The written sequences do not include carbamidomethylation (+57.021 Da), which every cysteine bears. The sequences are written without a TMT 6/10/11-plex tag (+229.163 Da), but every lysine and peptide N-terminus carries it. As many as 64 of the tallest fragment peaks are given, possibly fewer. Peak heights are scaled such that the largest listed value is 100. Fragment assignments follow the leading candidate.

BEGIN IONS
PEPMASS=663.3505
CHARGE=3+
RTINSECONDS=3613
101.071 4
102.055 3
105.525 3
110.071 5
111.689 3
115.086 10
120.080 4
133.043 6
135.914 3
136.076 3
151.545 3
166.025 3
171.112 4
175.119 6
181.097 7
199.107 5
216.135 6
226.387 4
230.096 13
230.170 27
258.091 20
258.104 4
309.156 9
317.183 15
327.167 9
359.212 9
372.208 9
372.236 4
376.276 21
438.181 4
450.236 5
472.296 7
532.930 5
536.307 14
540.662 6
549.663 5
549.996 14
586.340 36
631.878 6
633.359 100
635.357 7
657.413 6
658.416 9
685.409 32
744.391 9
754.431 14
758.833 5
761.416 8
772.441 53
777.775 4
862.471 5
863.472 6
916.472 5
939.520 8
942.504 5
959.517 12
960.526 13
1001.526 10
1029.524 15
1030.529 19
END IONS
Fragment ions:
- 376.276: y1
- 536.307: y2
- 633.359: y3
- 317.183: y3++
- 761.416: y4
- 862.471: y5
- 959.517: y6
- 359.212: b1
- 472.296: b2
- 586.340: b3
- 685.409: b4
- 772.441: b5
- 1029.524: b7
- 744.391: y4-NH3
- 754.431: b5-H2O
- 657.413: a4
- 1001.526: a7
- 171.112: PT-CO internal
- 181.097: PT-H2O internal
- 199.107: PT internal
- 230.096: PC-CO internal
- 258.091: PC internal
- 309.156: PTQ-H2O internal
- 327.167: PTQ internal
- 101.071: immonium Q
- 102.055: immonium E
- 133.043: immonium C(cam)
- 230.170: cleaved tag
- 863.472: y5 M+1
- 960.526: y6 M+1
- 1030.529: b7 M+1
ID: ELNVSPCPTQPCK
How sure: firm
PTMs: only the fixed ones
Formula: C79[13C]8H144N20[15N]2O26S2
Monoisotopic mass: 1987.0273 Da
Error: +1.2 ppm
Backbone bonds with an ion: 11 of 12
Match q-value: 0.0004
From protein: NPC intracellular cholesterol transporter 2 (NPC2, M3X1L5)
Location: 36-48
Organism: Felis catus
Residues the ladder does not order: P6-C7

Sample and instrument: The biological material was derived from Felis catus. Recorded for this sample: material: kidney medulla. Enzyme used for proteolysis: trypsin. Which instrument? Orbitrap Fusion Lumos.